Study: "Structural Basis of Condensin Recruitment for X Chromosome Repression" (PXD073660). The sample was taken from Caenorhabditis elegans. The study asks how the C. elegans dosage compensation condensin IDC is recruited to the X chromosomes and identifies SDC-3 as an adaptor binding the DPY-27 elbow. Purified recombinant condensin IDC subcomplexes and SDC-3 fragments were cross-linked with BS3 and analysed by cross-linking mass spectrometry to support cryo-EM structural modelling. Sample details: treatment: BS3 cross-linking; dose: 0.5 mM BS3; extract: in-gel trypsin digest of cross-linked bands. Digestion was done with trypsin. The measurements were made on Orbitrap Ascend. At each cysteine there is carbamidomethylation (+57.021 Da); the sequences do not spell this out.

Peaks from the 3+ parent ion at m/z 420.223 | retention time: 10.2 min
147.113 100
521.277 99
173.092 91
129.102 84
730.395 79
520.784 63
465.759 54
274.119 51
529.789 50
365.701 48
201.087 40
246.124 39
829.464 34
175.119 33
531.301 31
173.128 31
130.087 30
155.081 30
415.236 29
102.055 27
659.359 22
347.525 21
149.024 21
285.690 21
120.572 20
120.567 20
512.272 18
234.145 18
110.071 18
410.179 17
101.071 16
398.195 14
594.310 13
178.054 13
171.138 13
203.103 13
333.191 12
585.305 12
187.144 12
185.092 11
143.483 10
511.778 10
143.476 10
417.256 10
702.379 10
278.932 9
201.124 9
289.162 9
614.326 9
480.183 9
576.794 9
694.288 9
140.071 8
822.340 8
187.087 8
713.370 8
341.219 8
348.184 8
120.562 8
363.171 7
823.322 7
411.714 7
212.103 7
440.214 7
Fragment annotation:
- y1, 175.119
- y2, 289.162
- y3, 417.256
- y4, 531.301
- y5, 659.359
- y6, 730.395
- y6^2+, 365.701
- y7, 829.464
- y7^2+, 415.236
- y8^2+, 465.759
- y9^2+, 529.789
- y10^2+, 594.310
- b2, 201.087
- y6-NH3, 713.370
- y9-H2O^2+, 520.784
- y9-NH3^2+, 521.277
- y10-H2O^2+, 585.305
- a2, 173.092
- int TV-CO, 173.128
- int TV, 201.124
- Q immonium, 101.071
- E immonium, 102.055
First choice: AEQTVAQNKNR - almost certain, 99%
Modified residues: none
Elemental formula: C50H87N19O19
Matched intensity: 51%
Source protein: Mitotic chromosome and X-chromosome-associated protein mix-1 (mix-1, Q09591)
Residues the ladder does not order: none